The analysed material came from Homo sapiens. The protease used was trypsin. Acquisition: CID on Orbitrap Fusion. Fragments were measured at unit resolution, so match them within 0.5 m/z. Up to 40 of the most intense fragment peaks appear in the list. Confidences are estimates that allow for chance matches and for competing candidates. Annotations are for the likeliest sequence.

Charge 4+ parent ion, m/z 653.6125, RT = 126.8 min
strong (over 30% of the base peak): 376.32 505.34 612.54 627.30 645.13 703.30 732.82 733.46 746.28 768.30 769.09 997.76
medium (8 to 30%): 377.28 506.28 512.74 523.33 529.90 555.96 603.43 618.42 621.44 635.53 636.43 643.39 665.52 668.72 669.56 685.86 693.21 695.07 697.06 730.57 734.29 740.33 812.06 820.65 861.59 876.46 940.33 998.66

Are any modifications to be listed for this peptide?
Yes. The peptide carries the following: a TMT 6/10/11-plex tag on the N-terminus and a TMT 6/10/11-plex tag on K19.

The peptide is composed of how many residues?
19 residues in total.

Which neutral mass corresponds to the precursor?
By the relation M = (m/z − 1.00728) × 4, M is 2610.421 Da.

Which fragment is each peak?
y1 at 376.32; y1 isotope at 377.28; y2 at 505.34; y2 isotope at 506.28; b8 2+ at 555.96; b9-H2O 2+ at 603.43; b9 2+ at 612.54; y3 at 618.42; y10 2+ at 695.07; b11 2+ at 732.82; y4 at 733.46; y4 isotope at 734.29; b12 2+ at 768.30; b13 2+ at 812.06; y5 at 861.59; b14 2+ at 876.46; b15 2+ at 940.33; b16 2+ at 997.76

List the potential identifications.
(tmt)-HWIASGQTLLQASQQDLEK(tmt)
Match probability: 0.99